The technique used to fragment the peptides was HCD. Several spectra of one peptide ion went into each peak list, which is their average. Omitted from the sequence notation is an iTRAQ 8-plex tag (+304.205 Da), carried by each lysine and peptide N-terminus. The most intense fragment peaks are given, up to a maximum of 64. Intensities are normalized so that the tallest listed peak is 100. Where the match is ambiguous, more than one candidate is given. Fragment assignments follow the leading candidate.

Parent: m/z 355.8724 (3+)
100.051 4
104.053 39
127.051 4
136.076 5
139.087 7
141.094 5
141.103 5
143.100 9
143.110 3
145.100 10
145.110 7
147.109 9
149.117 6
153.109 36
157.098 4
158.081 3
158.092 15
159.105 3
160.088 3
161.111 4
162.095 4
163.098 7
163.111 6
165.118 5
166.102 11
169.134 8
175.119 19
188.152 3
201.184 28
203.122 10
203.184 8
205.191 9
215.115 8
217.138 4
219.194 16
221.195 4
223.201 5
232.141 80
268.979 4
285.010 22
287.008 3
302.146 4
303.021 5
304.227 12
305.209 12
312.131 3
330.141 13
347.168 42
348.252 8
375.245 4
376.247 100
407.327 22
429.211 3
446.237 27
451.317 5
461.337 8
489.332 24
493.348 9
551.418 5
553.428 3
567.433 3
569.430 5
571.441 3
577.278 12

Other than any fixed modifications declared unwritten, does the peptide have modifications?
Yes, namely deamidation on N5.

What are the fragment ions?
* 175.119 = y1+
* 232.141 = y2+
* 347.168 = y3+
* 446.237 = y4+
* 577.278 = y5+
* 376.247 = b1+
* 489.332 = b2+
* 158.092 = y1-NH3+
* 215.115 = y2-NH3+
* 330.141 = y3-NH3+
* 429.211 = y4-NH3+
* 348.252 = a1+
* 461.337 = a2+
* 104.053 = imm(M)
* 305.209 = cleaved tag

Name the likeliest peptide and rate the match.
AIMVN[Deamidated]GR
Estimated confidence: 0.99

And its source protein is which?
Small ribosomal subunit protein uS4 (rpsD, P0A7V8), residues 122 to 128.

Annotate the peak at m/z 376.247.
The m/z 376.247 peak is b1+, meaning the first residue (A), charge 1+.

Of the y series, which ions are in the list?
y1, y2, y3, y4 and y5.

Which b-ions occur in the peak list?
b1 and b2.